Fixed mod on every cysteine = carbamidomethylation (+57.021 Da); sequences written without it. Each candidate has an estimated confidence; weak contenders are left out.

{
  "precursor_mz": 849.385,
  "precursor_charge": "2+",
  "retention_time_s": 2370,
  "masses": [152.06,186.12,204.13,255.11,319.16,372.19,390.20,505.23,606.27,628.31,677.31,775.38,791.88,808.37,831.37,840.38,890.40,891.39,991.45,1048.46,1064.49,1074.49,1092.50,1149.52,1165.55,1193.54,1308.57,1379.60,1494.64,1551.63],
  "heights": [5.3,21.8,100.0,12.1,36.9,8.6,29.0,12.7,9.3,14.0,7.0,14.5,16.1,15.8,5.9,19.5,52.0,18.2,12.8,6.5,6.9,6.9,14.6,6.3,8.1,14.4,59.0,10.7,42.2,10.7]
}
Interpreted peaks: y2 +GK at 204.13 | y3 +D at 319.16 | y4 +A at 390.20 | y5 +D at 505.23 | y6 +T at 606.27 | y8 +TT at 808.37 | y14++ at 791.88 | b5 at 628.31 | b6 +F at 775.38 | b7 +D at 890.40 | b8 +T at 991.45 | b9 +T at 1092.50 | b10 +T at 1193.54 | b11 +D at 1308.57 | b12 +A at 1379.60 | b13 +D at 1494.64 | b14 +G at 1551.63 | y2-H2O at 186.12 | y4-H2O at 372.19 | b2-NH3 at 255.11 | b9-H2O at 1074.49 | a10 at 1165.55 | precursor-H2O++ at 840.38
Match: DRLNEFDTTTDADGK
ID confidence: near certain
Calculated mass: 1696.7540 Da
Share of listed intensity explained: 91%
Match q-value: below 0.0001
Protein match: DUF4198 domain-containing protein (Rmet_5638, Q1LBH9)
Measured neutral mass: 1696.755 Da
Stretches of unproven order: R2-E5

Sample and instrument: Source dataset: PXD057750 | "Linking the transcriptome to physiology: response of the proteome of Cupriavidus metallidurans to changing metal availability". Sampled organism(s): Cupriavidus metallidurans CH34. Sample details: medium: Tris-buffered mineral salt medium with sodium gluconate. Proteins were proteolysed with trypsin. The instrument in this experiment was Orbitrap Exploris 480; ions were fragmented by HCD.